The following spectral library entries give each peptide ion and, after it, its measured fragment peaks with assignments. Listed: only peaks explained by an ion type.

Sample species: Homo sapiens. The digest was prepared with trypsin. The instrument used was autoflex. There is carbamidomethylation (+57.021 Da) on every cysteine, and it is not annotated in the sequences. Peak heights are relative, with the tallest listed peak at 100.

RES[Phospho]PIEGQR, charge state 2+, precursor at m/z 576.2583
286.155 4 b_2
355.168 12 b_3-H3PO4
453.146 9 b_3
527.271 100 p-H3PO4^2
565.311 9 b_5-H3PO4
567.750 19 p-NH3^2
663.283 3 b_5
682.344 4 y_6-NH3
699.373 76 y_6
792.328 16 b_6
848.363 5 y_7-H2O
866.367 4 y_7
Confidence: strong

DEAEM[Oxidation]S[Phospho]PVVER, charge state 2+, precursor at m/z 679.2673
217.082 30 a_2
245.075 48 b_2
304.160 73 y_2
316.112 47 b_3
403.227 64 y_3
427.141 7 b_4-H2O
445.156 52 b_4
457.192 14 y_7^2
457.694 16 y_7^2 13C
502.293 14 y_4
508.244 28 y_9-H3PO4^2
521.714 25 y_8^2
525.238 10 y_9-CH4SO^2
557.234 82 y_9^2
592.188 22 b_5
599.348 100 y_5
613.250 9 y_10-NH3^2
630.281 52 p-H3PO4^2
647.271 33 p-CH4SO^2
661.212 29 b_6-H3PO4
668.371 54 y_6-H3PO4
670.264 15 p-H2O^2
748.339 8 y_6-H2O
759.191 10 b_6
766.346 77 y_6
815.401 49 y_7-H3PO4
849.383 17 y_7-CH4SO
857.332 13 b_8-H3PO4
913.382 86 y_7
944.444 27 y_8-H3PO4
955.308 15 b_8
956.402 20 b_9-H3PO4
978.429 12 y_8-CH4SO
1015.483 13 y_9-H3PO4
1024.413 16 y_8-H2O
1026.384 7 a_9
1042.425 43 y_8
1054.380 7 b_9
1113.461 44 y_9
Confidence: very strong

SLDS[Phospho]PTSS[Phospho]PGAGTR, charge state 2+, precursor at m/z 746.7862
333.185 9 y_3
385.171 12 b_4-H3PO4
483.144 6 b_4
505.711 4 y_10^2
540.227 4 y_11-H3PO4^2
558.296 41 y_6
597.738 25 y_12-H3PO4^2
598.241 33 y_12-H3PO4^2 13C
627.320 8 y_7-H3PO4
637.715 5 y_12-H2O^2
646.734 11 y_12^2
654.282 4 y_13-H3PO4^2
663.234 14 b_6-H2O
670.300 7 b_7-H3PO4
681.253 7 b_6
697.800 100 p-H3PO4^2
707.283 6 y_7-H2O
725.294 17 y_7
750.267 5 b_7-H2O
768.278 7 b_7
812.325 16 y_8
837.302 4 b_8-H3PO4
912.455 4 y_10-H3PO4
913.370 11 y_9
1010.430 25 y_10
1142.374 3 b_11-H2O
1194.469 4 y_12-H3PO4
1292.441 4 y_12
Confidence: very strong